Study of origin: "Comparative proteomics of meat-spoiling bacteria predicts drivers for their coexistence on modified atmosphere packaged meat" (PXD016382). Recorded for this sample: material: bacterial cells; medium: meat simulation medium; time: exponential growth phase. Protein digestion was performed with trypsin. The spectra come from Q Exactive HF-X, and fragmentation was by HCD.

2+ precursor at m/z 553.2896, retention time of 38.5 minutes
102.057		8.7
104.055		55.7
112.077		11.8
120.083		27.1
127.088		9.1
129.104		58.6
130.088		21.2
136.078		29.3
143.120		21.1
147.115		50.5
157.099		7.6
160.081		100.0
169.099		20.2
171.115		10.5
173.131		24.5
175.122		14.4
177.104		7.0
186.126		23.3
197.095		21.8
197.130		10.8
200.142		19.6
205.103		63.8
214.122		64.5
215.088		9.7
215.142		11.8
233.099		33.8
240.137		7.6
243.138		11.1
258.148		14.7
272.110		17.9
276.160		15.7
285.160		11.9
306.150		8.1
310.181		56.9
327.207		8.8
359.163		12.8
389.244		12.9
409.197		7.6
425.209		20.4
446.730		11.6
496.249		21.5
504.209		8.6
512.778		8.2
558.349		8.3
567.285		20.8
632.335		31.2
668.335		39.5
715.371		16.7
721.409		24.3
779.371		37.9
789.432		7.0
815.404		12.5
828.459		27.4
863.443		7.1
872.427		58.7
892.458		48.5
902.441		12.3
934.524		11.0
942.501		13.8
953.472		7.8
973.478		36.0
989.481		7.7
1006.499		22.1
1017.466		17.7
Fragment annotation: {"147.115": "y1", "276.160": "y2", "389.244": "y3", "632.335": "y5", "779.371": "y6", "892.458": "y7", "446.730": "y7++", "1006.499": "y8", "214.122": "b2", "327.207": "b3", "129.104": "y1-H2O", "130.088": "y1-NH3", "258.148": "y2-H2O", "715.371": "y6-CH4SO", "828.459": "y7-CH4SO", "942.501": "y8-CH4SO", "989.481": "y8-NH3", "197.095": "b2-NH3", "310.181": "b3-NH3", "186.126": "a2", "102.057": "imm E", "104.055": "imm M"}
Best candidate: VNLM(+15.99)NELEK
Certainty: 99%
Modifications: oxidation on M4
Calculated mass: 1104.5485 Da
Precursor mass error: +14.6 ppm
Share of listed intensity explained: 43%
Observed mass: 1104.565 Da
Residues whose order the peaks leave open: N5-E6